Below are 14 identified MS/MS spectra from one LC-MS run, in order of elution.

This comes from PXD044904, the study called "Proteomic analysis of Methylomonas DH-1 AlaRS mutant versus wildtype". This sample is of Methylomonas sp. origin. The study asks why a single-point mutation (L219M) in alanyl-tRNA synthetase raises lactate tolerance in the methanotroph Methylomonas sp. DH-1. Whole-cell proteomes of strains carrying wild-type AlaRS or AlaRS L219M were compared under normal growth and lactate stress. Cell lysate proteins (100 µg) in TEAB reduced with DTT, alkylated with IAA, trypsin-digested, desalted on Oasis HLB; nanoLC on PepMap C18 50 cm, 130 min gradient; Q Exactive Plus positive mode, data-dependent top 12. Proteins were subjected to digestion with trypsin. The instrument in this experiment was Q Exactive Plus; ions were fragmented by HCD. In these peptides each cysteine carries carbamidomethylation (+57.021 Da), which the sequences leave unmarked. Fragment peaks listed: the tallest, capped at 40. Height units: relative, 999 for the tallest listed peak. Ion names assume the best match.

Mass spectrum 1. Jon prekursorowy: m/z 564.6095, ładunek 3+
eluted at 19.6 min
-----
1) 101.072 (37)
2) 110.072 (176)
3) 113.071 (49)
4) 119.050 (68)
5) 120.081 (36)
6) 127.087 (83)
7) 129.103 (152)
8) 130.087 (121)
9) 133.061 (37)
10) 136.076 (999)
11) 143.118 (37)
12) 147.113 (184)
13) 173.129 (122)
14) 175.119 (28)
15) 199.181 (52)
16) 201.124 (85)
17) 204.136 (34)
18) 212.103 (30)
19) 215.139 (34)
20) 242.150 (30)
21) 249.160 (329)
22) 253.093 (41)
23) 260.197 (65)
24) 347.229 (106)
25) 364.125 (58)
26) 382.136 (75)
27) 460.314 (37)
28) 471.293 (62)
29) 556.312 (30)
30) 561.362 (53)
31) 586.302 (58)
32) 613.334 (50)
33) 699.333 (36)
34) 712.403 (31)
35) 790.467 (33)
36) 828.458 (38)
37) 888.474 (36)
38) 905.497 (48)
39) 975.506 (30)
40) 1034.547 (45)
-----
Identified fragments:
147.113,y1
260.197,y2
347.229,y3
460.314,y4
561.362,y5
790.467,y7
905.497,y8
1034.547,y9
586.302,y10++
129.103,y1-H2O
130.087,y1-NH3
888.474,y8-NH3
699.333,y12-H2O++
249.160,a2
173.129,internal-LS-CO
201.124,internal-LS
215.139,internal-TL
253.093,internal-DH
364.125,internal-EDH-H2O
382.136,internal-EDH
101.072,imm Q
110.072,imm H
136.076,imm Y
ID: YIEDHEDTQTLSIK
P(correct): 0.99
Intensity explained: 80%
Backbone bonds with an ion: 9 of 13
Order not fixed by the main ion series: Y1-D4, T8-Q9

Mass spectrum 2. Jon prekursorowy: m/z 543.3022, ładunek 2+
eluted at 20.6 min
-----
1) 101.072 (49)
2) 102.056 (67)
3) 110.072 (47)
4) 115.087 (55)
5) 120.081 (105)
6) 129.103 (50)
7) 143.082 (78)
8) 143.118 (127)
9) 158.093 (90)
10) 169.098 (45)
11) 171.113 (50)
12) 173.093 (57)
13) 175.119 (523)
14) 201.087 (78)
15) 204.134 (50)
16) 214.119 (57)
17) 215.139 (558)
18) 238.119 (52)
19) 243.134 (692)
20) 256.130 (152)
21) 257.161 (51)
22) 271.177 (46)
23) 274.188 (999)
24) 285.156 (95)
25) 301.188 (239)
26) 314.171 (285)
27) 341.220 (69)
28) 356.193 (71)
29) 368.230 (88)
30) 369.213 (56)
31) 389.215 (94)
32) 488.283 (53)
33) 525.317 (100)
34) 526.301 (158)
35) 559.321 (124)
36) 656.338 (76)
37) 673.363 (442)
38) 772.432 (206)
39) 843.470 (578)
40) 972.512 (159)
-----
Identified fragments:
175.119,y1
274.188,y2
389.215,y3
488.283,y4
559.321,y5
673.363,y6
772.432,y7
843.470,y8
972.512,y9
243.134,b2
314.171,b3
158.093,y1-NH3
257.161,y2-NH3
656.338,y6-NH3
215.139,a2
143.118,internal-AV-CO
171.113,internal-AV
173.093,internal-EA-CO
201.087,internal-EA
214.119,internal-VN
285.156,internal-AVN
356.193,internal-AVNA
102.056,imm E
ID: IEAVNAVDVR
P(correct): 0.99
Intensity explained: 79%
Backbone bonds with an ion: 9 of 9
Order not fixed by the main ion series: none

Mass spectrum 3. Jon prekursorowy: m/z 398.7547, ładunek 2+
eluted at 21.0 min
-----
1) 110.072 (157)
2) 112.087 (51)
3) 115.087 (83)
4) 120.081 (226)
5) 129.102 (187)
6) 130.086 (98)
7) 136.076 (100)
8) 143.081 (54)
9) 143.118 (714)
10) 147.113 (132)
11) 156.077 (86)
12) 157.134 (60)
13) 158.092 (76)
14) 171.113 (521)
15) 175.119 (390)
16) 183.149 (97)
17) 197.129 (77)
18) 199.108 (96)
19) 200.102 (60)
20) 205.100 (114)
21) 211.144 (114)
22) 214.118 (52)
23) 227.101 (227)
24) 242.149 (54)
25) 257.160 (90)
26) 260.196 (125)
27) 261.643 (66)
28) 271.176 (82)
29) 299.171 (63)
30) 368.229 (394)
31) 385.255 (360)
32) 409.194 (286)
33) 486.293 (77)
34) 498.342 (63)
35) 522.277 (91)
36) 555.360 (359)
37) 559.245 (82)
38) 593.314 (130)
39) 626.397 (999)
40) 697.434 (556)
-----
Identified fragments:
175.119,y1
385.255,y3
498.342,y4
555.360,y5
626.397,y6
697.434,y7
171.113,b2
242.149,b3
299.171,b4
158.092,y1-NH3
271.176,y2-NH3
368.229,y3-NH3
143.118,a2
115.087,internal-AA-CO
143.081,internal-AA
183.149,internal-LP-CO
200.102,internal-AAG
211.144,internal-LP
112.087,imm R-NH3
ID: VAAGLPLR
P(correct): 0.99
Intensity explained: 67%
Backbone bonds with an ion: 6 of 7
Order not fixed by the main ion series: P6-L7
Another precursor seems to contribute: RHDLALPEIK (3+, m/z 397.90): y1 147.113, y2 260.196, b3 409.194, y4 486.293, b4 522.277, b5 593.314

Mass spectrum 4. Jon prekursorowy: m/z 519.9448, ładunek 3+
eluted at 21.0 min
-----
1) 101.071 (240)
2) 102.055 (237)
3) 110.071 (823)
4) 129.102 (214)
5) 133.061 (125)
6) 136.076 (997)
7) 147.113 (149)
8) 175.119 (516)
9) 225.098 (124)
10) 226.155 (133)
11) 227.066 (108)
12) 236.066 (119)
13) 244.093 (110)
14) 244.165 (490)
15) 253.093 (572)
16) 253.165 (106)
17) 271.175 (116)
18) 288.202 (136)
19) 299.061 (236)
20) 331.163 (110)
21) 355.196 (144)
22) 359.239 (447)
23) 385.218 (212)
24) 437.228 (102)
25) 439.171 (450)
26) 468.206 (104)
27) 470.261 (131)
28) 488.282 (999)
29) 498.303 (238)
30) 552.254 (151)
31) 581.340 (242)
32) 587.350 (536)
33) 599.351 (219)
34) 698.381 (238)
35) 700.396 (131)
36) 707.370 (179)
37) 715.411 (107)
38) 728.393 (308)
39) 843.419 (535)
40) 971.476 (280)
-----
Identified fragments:
175.119,y1
288.202,y2
359.239,y3
488.282,y4
587.350,y5
715.411,y6
385.218,b3
498.303,b4
599.351,b5
728.393,b6
843.419,b7
971.476,b8
271.175,y2-NH3
698.381,y6-NH3
253.165,b2-NH3
581.340,b5-H2O
700.396,a6
244.093,internal-DQ
101.071,imm Q
102.055,imm E
ID: IRDLTEDQVEAIR
P(correct): 0.99
Intensity explained: 52%
Backbone bonds with an ion: 10 of 12
Order not fixed by the main ion series: I1-D3

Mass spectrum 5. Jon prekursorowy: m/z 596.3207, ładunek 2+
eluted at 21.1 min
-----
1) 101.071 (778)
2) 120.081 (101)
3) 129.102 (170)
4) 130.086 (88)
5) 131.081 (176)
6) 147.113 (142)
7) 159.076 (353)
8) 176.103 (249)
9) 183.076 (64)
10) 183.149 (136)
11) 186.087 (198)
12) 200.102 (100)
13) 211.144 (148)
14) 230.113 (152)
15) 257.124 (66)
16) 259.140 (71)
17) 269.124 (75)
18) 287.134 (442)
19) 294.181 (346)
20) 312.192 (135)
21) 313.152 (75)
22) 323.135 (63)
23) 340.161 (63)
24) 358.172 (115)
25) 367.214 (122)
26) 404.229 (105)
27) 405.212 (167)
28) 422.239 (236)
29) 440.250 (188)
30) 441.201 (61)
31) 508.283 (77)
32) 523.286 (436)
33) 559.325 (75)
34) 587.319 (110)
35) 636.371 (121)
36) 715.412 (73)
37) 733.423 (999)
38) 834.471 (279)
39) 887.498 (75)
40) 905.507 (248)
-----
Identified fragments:
147.113,y1
294.181,y2
422.239,y3
523.286,y4
636.371,y5
733.423,y6
367.214,y6++
834.471,y7
905.507,y8
159.076,b2
287.134,b3
358.172,b4
129.102,y1-H2O
130.086,y1-NH3
404.229,y3-H2O
405.212,y3-NH3
715.412,y6-H2O
887.498,y8-H2O
508.283,y9-H2O++
269.124,b3-H2O
340.161,b4-H2O
131.081,a2
259.140,a3
587.319,precursor-H2O++
183.149,internal-PL-CO
186.087,internal-GQ
200.102,internal-QA
211.144,internal-PL
230.113,internal-TQ
257.124,internal-GQA
312.192,internal-TPL
440.250,internal-PLTQ
101.071,imm Q
120.081,imm F
ID: TGQATPLTQFK
P(correct): 0.99
Intensity explained: 92%
Backbone bonds with an ion: 9 of 10
Order not fixed by the main ion series: T1-G2

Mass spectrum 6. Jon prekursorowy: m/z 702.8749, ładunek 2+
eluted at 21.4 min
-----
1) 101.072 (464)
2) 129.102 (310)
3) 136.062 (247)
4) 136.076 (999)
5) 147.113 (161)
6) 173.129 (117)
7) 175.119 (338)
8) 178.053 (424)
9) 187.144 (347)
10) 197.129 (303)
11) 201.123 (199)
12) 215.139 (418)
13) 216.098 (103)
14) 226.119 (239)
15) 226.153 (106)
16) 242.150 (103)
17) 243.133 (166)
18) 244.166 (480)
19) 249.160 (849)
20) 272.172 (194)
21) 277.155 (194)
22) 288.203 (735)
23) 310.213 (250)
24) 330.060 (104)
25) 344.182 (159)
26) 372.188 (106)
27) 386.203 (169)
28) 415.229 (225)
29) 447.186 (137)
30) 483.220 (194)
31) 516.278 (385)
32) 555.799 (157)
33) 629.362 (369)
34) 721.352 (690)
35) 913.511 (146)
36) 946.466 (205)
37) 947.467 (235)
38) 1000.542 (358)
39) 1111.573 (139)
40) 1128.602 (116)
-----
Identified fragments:
147.113,y1
244.166,y2
415.229,y4
516.278,y5
629.362,y6
913.511,y9
1000.542,y10
1128.602,y11
277.155,b2
129.102,y1-H2O
226.153,y2-H2O
1111.573,y11-NH3
555.799,y11-H2O++
249.160,a2
372.188,internal-SGNI
386.203,internal-LQSG
101.072,imm Q
136.076,imm Y
ID: YLQSGNIITGNPK
P(correct): 0.99
Intensity explained: 49%
Backbone bonds with an ion: 8 of 12
Order not fixed by the main ion series: Y1-L2, G5-I7, G10-N11

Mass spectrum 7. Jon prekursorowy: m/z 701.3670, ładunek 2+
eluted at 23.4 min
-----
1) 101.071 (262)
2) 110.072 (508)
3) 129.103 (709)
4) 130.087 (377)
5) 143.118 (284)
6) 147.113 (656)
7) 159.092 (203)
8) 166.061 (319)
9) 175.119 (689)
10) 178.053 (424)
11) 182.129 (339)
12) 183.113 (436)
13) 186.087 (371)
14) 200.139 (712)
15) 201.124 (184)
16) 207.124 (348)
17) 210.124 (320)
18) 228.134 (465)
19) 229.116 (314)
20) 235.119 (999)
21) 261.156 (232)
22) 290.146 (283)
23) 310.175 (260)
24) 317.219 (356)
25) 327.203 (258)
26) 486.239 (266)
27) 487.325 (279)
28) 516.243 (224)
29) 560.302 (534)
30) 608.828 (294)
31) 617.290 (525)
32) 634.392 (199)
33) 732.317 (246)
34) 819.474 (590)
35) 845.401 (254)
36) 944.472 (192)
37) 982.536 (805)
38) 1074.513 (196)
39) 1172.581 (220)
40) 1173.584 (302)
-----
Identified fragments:
147.113,y1
317.219,y3
487.325,y5
634.392,y6
819.474,y8
982.536,y9
560.302,y10++
608.828,y11++
186.087,b2
129.103,y1-H2O
130.087,y1-NH3
228.134,internal-GLG
101.071,imm Q
110.072,imm H
ID: ANPHYGQFGLGLK
P(correct): 0.99
Intensity explained: 41%
Backbone bonds with an ion: 8 of 12
Order not fixed by the main ion series: A1-N2, G6-Q7, G9-L10, G11-L12

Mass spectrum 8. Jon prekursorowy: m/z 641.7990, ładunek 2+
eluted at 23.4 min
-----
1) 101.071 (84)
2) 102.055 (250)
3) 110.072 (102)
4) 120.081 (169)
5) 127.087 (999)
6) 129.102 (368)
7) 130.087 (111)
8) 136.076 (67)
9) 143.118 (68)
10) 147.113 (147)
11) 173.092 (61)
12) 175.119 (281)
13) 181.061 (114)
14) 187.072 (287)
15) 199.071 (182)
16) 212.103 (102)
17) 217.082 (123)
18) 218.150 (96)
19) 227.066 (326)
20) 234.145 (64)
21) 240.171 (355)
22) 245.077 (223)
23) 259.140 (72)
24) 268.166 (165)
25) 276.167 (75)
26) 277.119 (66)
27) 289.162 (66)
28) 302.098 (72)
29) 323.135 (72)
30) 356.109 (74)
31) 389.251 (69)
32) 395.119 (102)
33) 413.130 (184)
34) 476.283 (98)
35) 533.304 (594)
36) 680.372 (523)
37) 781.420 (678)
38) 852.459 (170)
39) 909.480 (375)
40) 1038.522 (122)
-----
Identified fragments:
175.119,y1
276.167,y2
389.251,y3
476.283,y4
533.304,y5
680.372,y6
781.420,y7
852.459,y8
909.480,y9
1038.522,y10
245.077,b2
259.140,y2-NH3
227.066,b2-H2O
356.109,b3-H2O
413.130,b4-H2O
102.055,a1
217.082,a2
173.092,internal-AT
187.072,internal-EG
302.098,internal-DEG
120.081,imm F
ID: EDEGATFGSLTR
P(correct): 0.99
Intensity explained: 59%
Backbone bonds with an ion: 10 of 11
Order not fixed by the main ion series: E1-D2

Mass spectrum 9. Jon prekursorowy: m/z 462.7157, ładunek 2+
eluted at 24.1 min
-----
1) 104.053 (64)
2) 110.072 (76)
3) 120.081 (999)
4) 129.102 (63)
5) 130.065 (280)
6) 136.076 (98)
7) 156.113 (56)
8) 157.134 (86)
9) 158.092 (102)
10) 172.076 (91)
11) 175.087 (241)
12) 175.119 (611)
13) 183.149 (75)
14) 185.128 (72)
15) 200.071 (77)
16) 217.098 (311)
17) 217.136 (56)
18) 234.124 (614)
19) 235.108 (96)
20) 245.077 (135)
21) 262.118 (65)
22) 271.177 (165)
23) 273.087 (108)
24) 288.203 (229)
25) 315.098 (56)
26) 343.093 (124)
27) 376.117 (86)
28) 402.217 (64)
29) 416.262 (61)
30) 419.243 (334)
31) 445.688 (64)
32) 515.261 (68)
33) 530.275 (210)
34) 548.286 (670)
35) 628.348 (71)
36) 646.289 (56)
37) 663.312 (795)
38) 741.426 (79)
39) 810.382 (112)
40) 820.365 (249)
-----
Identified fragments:
175.119,y1
288.203,y2
419.243,y3
548.286,y4
663.312,y5
810.382,y6
262.118,b2
158.092,y1-NH3
271.177,y2-NH3
402.217,y3-NH3
530.275,y4-H2O
646.289,y5-NH3
234.124,a2
245.077,internal-DE
376.117,internal-DEM
104.053,imm M
120.081,imm F
ID: NFDEMLR
P(correct): 0.99
Intensity explained: 68%
Backbone bonds with an ion: 6 of 6
Order not fixed by the main ion series: none

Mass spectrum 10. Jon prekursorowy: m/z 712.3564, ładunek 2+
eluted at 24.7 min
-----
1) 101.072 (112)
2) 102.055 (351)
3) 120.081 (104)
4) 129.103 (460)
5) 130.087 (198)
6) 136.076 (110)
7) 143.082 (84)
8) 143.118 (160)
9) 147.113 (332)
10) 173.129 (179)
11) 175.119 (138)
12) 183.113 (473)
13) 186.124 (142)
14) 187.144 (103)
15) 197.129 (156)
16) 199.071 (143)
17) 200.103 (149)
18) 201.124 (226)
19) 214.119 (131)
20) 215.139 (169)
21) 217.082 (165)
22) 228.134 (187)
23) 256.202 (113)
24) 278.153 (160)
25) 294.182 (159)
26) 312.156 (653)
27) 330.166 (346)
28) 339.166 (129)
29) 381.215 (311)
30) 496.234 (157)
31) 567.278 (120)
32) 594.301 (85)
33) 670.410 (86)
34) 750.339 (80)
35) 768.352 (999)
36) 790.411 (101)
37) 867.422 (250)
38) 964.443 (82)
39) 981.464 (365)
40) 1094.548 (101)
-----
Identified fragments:
147.113,y1
294.182,y2
381.215,y3
567.278,y5
768.352,y8
867.422,y9
981.464,y10
1094.548,y11
201.124,b2
330.166,b3
129.103,y1-H2O
130.087,y1-NH3
750.339,y8-H2O
964.443,y10-NH3
183.113,b2-H2O
312.156,b3-H2O
173.129,a2
186.124,internal-NV-CO
199.071,internal-SE-H2O
214.119,internal-NV
217.082,internal-SE
228.134,internal-IN
102.055,imm E
120.081,imm F
ID: LSEINVGGSADSFK
P(correct): 0.99
Intensity explained: 77%
Backbone bonds with an ion: 9 of 13
Order not fixed by the main ion series: L1-S2, G7-S9, A10-D11

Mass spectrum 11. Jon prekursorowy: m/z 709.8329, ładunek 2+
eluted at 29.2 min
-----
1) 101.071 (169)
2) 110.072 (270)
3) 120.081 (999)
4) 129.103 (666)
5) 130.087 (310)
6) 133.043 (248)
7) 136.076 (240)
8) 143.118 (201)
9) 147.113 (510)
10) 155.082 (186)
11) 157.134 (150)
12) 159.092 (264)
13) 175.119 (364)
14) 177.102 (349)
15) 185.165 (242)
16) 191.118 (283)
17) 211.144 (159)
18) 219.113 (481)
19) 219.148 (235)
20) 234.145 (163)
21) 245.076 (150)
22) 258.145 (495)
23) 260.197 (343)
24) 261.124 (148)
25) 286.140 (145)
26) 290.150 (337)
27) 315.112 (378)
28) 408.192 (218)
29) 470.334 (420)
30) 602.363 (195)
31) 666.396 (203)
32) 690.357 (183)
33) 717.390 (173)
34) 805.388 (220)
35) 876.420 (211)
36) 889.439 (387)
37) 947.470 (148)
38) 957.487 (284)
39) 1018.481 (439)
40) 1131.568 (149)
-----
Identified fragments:
147.113,y1
260.197,y2
470.334,y4
957.487,y9
315.112,b3
129.103,y1-H2O
130.087,y1-NH3
133.043,a1
120.081,imm F
ID: CPGFGEDDAPLLK
P(correct): 0.90
Intensity explained: 35%
Backbone bonds with an ion: 5 of 12
Order not fixed by the main ion series: C1-G3, G5-A9, P10-L11

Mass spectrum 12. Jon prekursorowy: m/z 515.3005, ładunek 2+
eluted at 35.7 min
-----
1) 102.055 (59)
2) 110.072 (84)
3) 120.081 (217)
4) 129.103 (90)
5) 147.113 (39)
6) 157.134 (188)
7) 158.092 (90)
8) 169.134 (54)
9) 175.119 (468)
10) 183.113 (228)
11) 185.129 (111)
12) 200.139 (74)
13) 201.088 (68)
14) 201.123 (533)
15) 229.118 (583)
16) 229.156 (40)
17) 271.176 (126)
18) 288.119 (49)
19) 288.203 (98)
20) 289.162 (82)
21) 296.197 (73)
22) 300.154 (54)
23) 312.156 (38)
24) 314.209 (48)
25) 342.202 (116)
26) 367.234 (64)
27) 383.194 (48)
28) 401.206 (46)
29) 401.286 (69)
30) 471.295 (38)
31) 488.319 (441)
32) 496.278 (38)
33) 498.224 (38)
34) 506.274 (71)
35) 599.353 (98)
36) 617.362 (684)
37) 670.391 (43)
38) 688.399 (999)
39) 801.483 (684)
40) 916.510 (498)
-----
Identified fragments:
175.119,y1
288.203,y2
401.286,y3
488.319,y4
617.362,y5
688.399,y6
801.483,y7
916.510,y8
229.118,b2
342.202,b3
158.092,y1-NH3
271.176,y2-NH3
471.295,y4-NH3
599.353,y5-H2O
670.391,y6-H2O
201.123,a2
314.209,a3
157.134,internal-LA-CO
185.129,internal-LA
201.088,internal-AE
288.119,internal-AES
300.154,internal-DLA
401.206,internal-LAES
102.055,imm E
ID: LDLAESLLR
P(correct): 0.99
Intensity explained: 83%
Backbone bonds with an ion: 8 of 8
Order not fixed by the main ion series: none

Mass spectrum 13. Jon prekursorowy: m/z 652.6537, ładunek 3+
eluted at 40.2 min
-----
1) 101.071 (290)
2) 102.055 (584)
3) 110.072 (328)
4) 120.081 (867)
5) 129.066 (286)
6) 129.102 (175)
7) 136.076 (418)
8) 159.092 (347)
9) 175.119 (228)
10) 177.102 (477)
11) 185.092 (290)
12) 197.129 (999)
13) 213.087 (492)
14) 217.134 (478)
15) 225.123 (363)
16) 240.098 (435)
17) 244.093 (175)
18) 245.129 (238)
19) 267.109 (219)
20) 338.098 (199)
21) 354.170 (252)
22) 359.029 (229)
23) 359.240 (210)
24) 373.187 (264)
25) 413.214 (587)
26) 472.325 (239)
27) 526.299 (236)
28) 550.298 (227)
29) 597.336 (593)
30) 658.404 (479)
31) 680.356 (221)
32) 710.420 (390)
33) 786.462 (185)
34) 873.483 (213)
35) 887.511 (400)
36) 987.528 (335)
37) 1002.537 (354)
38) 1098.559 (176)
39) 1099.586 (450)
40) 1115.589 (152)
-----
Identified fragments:
413.214,y3
526.299,y4
597.336,y5
710.420,y6
873.483,y7
987.528,y8
1115.589,y9
680.356,y11++
225.123,b2
354.170,b3
129.102,y1-H2O
1098.559,y9-NH3
197.129,a2
185.092,internal-DP-CO
213.087,internal-DP
217.134,internal-PF-CO
244.093,internal-QD
245.129,internal-PF
267.109,internal-HE
373.187,internal-PFQ
101.071,imm Q
102.055,imm E
110.072,imm H
120.081,imm F
136.076,imm Y
ID: [-17.0265]-QLEQDPFQNYIALHEK
P(correct): 0.99
Intensity explained: 66%
Backbone bonds with an ion: 10 of 15
Order not fixed by the main ion series: Q1-L2, Q4-D5, P6-F7, H14-K16

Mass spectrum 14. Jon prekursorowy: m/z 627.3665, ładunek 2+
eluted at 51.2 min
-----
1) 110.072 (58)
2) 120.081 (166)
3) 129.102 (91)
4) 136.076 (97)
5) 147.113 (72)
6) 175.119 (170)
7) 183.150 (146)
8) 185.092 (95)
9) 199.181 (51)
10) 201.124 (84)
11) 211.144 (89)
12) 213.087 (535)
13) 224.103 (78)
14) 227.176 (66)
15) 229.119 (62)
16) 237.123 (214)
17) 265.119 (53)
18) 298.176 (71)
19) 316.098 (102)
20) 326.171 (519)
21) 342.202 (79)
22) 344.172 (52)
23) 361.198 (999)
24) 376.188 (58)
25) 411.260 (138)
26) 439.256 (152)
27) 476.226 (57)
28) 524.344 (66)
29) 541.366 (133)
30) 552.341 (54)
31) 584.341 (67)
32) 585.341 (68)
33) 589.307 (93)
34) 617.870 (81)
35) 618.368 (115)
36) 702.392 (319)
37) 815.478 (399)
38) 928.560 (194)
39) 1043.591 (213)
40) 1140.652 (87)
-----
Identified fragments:
175.119,y1
361.198,y2
476.226,y3
589.307,y4
702.392,y5
815.478,y6
928.560,y7
1043.591,y8
1140.652,y9
211.144,b2
326.171,b3
439.256,b4
552.341,b5
344.172,y2-NH3
183.150,a2
298.176,a3
411.260,a4
524.344,a5
618.368,precursor-H2O++
185.092,internal-PD-CO
199.181,internal-IL-CO
201.124,internal-DI-CO
213.087,internal-PD
227.176,internal-IL
229.119,internal-DI
342.202,internal-DIL
ID: LPDILLLDWR
P(correct): 0.95
Intensity explained: 79%
Backbone bonds with an ion: 9 of 9
Order not fixed by the main ion series: none